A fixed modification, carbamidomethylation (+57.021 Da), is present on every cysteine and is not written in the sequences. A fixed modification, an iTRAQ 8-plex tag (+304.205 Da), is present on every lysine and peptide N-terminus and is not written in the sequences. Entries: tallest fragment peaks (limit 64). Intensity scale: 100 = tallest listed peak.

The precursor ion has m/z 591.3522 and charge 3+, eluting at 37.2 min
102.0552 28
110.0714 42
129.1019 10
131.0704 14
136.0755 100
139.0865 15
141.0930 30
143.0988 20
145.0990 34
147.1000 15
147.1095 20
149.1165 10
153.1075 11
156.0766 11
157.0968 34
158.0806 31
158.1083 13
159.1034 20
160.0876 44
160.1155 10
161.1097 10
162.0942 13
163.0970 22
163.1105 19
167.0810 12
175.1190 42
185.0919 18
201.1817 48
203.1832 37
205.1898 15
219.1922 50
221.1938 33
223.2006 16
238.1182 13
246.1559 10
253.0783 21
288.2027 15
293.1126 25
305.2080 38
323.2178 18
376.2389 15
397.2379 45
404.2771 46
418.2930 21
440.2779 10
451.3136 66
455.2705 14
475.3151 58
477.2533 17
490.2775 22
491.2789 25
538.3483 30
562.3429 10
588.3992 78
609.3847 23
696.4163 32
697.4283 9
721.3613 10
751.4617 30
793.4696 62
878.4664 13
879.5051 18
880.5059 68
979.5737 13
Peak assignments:
y1 +K	451.3136
y2 +S	538.3483
y3 +A	609.3847
y4 +S	696.4163
y5 +P	793.4696
y5^2	397.2379
b1 +V	404.2771
b2 +A	475.3151
b3 +I	588.3992
b4 +Y	751.4617
b5 +E	880.5059
b6 +V	979.5737
imm(E)	102.0552
imm(Y)	136.0755
Proposed peptide: VAIYEVPSASK (99%)
Precursor error: +0.4 ppm
Explained intensity: 39%
Cleavages seen: 10 of 10
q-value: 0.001
Observed mass: 1771.035 Da
Termini: one end was not made by the enzyme
Order not shown by the fragments: none

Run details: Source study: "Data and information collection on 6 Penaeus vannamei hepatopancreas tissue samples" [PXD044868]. Organism: Penaeus vannamei. Sample details: material: hepatopancreas; treatment: white spot syndrome virus infection; time: 12 h post infection. For digestion, trypsin was used. The instrument used was Q Exactive HF.